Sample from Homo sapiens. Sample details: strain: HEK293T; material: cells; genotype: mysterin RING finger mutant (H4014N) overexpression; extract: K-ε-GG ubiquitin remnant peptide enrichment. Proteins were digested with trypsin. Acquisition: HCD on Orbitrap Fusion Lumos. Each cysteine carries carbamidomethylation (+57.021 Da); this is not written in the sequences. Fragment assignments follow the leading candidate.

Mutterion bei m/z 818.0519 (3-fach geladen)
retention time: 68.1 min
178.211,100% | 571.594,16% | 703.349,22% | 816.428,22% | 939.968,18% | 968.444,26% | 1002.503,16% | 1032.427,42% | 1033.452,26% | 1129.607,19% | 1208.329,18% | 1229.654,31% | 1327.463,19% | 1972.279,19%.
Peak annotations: y6+ at 703.349, y7+ +L at 816.428, y9+ +AK[GG] at 1129.607, b8+ at 1032.427
Top hit: [Acetyl]-M[Oxidation]DDREDLVYQAK[GG]LAEQAER
Reliability: 60%
Other contenders: -
Observed mass: 2451.134 Da